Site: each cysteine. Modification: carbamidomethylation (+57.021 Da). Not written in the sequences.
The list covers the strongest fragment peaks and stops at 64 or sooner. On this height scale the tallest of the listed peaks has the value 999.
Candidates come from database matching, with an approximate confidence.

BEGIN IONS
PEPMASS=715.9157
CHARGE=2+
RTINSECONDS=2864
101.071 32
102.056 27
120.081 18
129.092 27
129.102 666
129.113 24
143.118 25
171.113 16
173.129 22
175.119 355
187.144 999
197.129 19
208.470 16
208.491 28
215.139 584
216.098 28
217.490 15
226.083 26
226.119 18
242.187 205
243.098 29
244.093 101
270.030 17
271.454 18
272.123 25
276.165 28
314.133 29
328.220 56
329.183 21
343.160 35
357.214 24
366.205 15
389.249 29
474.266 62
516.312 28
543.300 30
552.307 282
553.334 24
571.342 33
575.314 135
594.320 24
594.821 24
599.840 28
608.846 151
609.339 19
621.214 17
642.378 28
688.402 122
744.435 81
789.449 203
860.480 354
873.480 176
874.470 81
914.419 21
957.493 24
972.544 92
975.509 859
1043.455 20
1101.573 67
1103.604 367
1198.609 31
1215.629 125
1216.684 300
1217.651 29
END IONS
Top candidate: TILKDATLTALDR
ID confidence: 0.99
Modifications: none | Elemental formula: C62H111N17O21 | Monoisotopic mass: 1429.8140 Da | Mass error: +2.0 ppm | Source protein: Trifunctional enzyme subunit alpha, mitochondrial (HADHA, P40939) | Residues: 387-399 | Species: Homo sapiens | Neutral mass: 1429.817 Da | Order not fixed by the main ion series: T1-I2, A10-D12
Ions assigned:
* 175.119 = y_1
* 474.266 = y_4
* 575.314 = y_5
* 688.402 = y_6
* 789.449 = y_7
* 860.480 = y_8
* 975.509 = y_9
* 1103.604 = y_10
* 552.307 = y_10++
* 1216.684 = y_11
* 608.846 = y_11++
* 215.139 = b_2
* 328.220 = b_3
* 571.342 = b_5
* 642.378 = b_6
* 957.493 = y_9-H2O
* 543.300 = y_10-H2O++
* 599.840 = y_11-H2O++
* 197.129 = b_2-H2O
* 553.334 = b_5-H2O
* 187.144 = a_2
* 242.187 = LK internal
* 357.214 = LKD internal
* 129.113 = imm R

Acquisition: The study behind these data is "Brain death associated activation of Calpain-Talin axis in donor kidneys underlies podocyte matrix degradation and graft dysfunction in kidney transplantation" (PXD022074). The specimen is from Homo sapiens. The sample: run type: fraction series; material: kidney cortex biopsy, pooled; fraction: gel slice 09. Proteins were cut into peptides with trypsin. Mass spectrometer: Q Exactive HF.